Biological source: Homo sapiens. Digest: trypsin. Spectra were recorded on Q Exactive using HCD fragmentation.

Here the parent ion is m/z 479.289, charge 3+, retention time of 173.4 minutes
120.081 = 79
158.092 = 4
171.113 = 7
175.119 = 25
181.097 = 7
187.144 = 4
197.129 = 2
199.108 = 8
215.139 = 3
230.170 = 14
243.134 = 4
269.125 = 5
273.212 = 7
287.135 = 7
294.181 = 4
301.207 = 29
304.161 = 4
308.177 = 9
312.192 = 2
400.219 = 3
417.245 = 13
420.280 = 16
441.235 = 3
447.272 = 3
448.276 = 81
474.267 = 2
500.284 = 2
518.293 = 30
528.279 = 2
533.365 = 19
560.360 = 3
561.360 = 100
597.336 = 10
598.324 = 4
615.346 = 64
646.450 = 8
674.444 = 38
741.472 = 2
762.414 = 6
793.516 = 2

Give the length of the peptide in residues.
10 residues long.

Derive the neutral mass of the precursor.
Taking the proton mass 1.00728 off the m/z and then multiplying by 3 gives 1434.845 Da.

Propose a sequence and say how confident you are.
[+229.1629]-AFLLFPTIER [0.99]

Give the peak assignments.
{"imm F": 120.081, "y1-NH3": 158.092, "internal-PT-CO": 171.113, "y1": 175.119, "internal-PT-H2O": 181.097, "internal-TI-CO": 187.144, "internal-TI-H2O": 197.129, "internal-PT": 199.108, "internal-TI": 215.139, "cleaved tag": 230.170, "internal-IE": 243.134, "a1": 273.212, "y2-NH3": 287.135, "internal-PTI-H2O": 294.181, "b1": 301.207, "y2": 304.161, "y5(2+)": 308.177, "internal-PTI": 312.192, "y3-NH3": 400.219, "y3": 417.245, "a2": 420.280, "internal-PTIE": 441.235, "b2": 448.276, "y4-H2O": 500.284, "y4": 518.293, "a3": 533.365, "b3": 561.360, "y5-H2O": 597.336, "y5-NH3": 598.324, "y5": 615.346, "a4": 646.450, "b4": 674.444, "y6": 762.414}